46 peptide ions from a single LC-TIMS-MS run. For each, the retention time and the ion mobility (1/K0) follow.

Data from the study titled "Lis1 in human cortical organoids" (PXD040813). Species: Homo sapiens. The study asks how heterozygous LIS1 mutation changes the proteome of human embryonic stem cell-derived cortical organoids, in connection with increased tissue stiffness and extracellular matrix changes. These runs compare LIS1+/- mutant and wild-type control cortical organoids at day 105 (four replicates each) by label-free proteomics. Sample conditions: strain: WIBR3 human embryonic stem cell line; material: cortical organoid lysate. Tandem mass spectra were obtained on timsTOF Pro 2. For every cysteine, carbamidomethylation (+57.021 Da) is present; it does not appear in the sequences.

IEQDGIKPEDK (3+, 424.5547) RT 10.0 min; 1/K0 = 0.733
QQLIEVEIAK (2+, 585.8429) RT 46.0 min; 1/K0 = 0.913
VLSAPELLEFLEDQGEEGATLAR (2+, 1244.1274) RT 99.3 min; 1/K0 = 1.234
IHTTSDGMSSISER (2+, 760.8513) RT 17.8 min; 1/K0 = 0.968
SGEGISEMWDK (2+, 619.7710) RT 41.3 min; 1/K0 = 0.879
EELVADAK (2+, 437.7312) RT 12.8 min; 1/K0 = 0.781
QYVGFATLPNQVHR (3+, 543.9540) RT 43.2 min; 1/K0 = 0.831
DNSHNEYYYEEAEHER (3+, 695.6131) RT 21.7 min; 1/K0 = 0.877
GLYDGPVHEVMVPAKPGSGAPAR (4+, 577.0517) RT 43.7 min; 1/K0 = 0.899
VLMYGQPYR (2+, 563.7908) RT 33.4 min; 1/K0 = 0.855
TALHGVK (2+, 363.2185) RT 3.6 min; 1/K0 = 0.724
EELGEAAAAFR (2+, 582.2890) RT 40.0 min; 1/K0 = 0.865
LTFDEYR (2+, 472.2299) RT 33.5 min; 1/K0 = 0.792
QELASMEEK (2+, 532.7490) RT 15.3 min; 1/K0 = 0.852
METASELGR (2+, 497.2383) RT 15.4 min; 1/K0 = 0.797
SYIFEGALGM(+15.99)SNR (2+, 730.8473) RT 49.8 min; 1/K0 = 0.971
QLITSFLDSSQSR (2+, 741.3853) RT 56.8 min; 1/K0 = 0.981
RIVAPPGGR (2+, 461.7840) RT 8.6 min; 1/K0 = 0.804
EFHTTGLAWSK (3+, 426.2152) RT 34.5 min; 1/K0 = 0.723
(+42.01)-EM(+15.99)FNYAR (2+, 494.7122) RT 6.2 min; 1/K0 = 0.789
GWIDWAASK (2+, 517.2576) RT 53.5 min; 1/K0 = 0.794
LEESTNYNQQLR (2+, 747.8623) RT 23.4 min; 1/K0 = 0.950
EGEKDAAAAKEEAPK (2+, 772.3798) RT 4.2 min; 1/K0 = 1.030
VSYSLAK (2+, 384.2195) RT 15.8 min; 1/K0 = 0.718
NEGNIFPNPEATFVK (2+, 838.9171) RT 59.5 min; 1/K0 = 1.013
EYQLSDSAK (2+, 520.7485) RT 14.5 min; 1/K0 = 0.851
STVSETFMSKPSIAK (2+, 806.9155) RT 35.0 min; 1/K0 = 1.039
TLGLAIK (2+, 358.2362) RT 32.8 min; 1/K0 = 0.691
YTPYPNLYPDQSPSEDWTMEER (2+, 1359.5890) RT 63.7 min; 1/K0 = 1.254
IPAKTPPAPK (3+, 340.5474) RT 9.3 min; 1/K0 = 0.673
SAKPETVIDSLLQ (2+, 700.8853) RT 62.6 min; 1/K0 = 0.943
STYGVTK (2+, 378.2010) RT 6.3 min; 1/K0 = 0.706
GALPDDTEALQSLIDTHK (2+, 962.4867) RT 62.6 min; 1/K0 = 1.161
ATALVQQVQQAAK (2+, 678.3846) RT 34.0 min; 1/K0 = 0.976
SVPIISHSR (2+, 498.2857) RT 13.6 min; 1/K0 = 0.811
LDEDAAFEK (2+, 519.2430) RT 24.6 min; 1/K0 = 0.813
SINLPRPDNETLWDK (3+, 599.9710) RT 52.0 min; 1/K0 = 0.784
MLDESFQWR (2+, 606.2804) RT 51.7 min; 1/K0 = 0.887
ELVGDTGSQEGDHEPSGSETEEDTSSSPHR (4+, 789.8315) RT 20.8 min; 1/K0 = 0.943
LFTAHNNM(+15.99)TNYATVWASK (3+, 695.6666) RT 45.5 min; 1/K0 = 0.860
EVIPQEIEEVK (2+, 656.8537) RT 45.5 min; 1/K0 = 0.919
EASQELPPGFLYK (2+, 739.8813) RT 52.8 min; 1/K0 = 0.964
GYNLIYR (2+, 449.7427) RT 33.2 min; 1/K0 = 0.777
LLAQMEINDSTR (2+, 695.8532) RT 40.9 min; 1/K0 = 0.976
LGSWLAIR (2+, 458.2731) RT 52.1 min; 1/K0 = 0.767
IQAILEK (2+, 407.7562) RT 25.0 min; 1/K0 = 0.742